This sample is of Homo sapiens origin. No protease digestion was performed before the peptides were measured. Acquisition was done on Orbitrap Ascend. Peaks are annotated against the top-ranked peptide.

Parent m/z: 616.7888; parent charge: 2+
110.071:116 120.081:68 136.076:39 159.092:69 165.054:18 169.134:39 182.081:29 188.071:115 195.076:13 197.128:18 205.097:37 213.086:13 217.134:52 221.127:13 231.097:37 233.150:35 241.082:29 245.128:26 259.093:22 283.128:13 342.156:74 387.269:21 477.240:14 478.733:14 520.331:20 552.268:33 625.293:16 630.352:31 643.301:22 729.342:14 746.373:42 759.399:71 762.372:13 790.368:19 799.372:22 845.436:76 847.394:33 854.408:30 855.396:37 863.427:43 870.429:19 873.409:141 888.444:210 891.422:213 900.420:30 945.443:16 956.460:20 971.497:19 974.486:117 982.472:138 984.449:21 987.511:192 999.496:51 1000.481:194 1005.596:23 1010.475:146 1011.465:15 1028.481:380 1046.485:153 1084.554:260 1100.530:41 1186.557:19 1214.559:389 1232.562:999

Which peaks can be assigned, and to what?
110.071 = immonium H | 120.081 = immonium F | 159.092 = immonium W | 205.097 = y1 | 231.097 = a2 | 241.082 = b2-H2O | 259.093 = b2 | 342.156 = y2 | 552.268 = y8^2+ | 625.293 = b5-H2O | 643.301 = b5 | 729.342 = y5-NH3 | 746.373 = y5 | 790.368 = b6 | 845.436 = y6 | 863.427 = a7 | 873.409 = b7-H2O | 891.422 = b7 | 974.486 = y7 | 1000.481 = a8 | 1010.475 = b8-H2O | 1028.481 = b8

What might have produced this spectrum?
EEEVRFTHW
Match confidence: 0.99
Other contenders: nothing close
Probably mixed in: FPVEEQDRVL (2+), giving 245.128 = b2 | 387.269 = y3 | 759.399 = y6 | 888.444 = y7 | 987.511 = y8